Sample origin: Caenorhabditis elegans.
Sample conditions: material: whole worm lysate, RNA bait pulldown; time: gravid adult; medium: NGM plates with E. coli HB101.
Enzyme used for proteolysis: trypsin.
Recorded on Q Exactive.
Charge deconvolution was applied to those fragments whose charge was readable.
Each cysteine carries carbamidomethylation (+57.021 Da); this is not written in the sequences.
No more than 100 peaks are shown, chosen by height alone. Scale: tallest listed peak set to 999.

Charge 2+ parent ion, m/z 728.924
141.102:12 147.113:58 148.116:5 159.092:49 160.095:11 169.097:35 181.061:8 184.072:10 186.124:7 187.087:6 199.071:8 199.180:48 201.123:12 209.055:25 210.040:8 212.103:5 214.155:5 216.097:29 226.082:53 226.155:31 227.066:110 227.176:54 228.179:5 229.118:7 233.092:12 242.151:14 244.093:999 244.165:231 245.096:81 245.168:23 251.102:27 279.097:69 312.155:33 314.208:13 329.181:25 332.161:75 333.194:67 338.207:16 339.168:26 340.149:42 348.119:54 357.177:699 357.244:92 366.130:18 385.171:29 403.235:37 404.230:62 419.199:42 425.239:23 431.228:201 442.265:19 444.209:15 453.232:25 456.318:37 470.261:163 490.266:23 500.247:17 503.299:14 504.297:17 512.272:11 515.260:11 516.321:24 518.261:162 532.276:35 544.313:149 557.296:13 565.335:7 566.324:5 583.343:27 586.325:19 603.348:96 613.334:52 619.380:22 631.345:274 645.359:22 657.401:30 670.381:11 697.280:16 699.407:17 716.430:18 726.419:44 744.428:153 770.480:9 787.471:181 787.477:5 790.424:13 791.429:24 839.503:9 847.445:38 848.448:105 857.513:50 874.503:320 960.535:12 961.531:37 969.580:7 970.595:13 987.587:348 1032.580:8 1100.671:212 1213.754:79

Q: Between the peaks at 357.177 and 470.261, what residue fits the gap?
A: The distance between the peaks is 113.084, which fits the residue mass of leucine or isoleucine (L/I), 113.084.

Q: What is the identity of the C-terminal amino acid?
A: Lysine, written K.

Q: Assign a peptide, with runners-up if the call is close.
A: DQLLLSPAYVIPK
Est. probability: 99%

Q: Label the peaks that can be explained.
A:
- 141.102: int PA-CO
- 147.113: y1
- 148.116: y1 isotope
- 169.097: int PA
- 199.180: int LL-CO
- 201.123: int LS
- 214.155: int QL-CO
- 216.097: a2
- 226.082: b2-H2O
- 226.155: y2-H2O
- 227.066: b2-NH3
- 227.176: int LL
- 228.179: int LL isotope
- 242.151: int QL
- 244.093: b2
- 244.165: y2
- 245.096: b2 isotope
- 245.168: y2 isotope
- 314.208: int LLS
- 329.181: a3
- 332.161: int PAY
- 339.168: b3-H2O
- 340.149: b3-NH3
- 357.177: b3
- 431.228: int PAYV
- 442.265: a4
- 453.232: b4-NH3
- 456.318: y4
- 470.261: b4
- 544.313: int PAYVI
- 565.335: b5-H2O
- 566.324: b5-NH3
- 583.343: b5
- 619.380: y5
- 670.381: b6
- 787.471: y7
- 874.503: y8
- 969.580: y9-H2O
- 987.587: y9
- 1100.671: y10
- 1213.754: y11

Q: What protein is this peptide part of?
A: Probable 3-ketoacyl-CoA thiolase (hadb-1, P34255), residues 323 to 335.

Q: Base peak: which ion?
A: What appears at m/z 244.093 is b2, namely the first 2 residues (DQ), charge 1+.

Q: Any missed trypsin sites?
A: The peptide contains none.

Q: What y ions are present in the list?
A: y1, y2, y4, y5, y7, y8, y9, y10 and y11.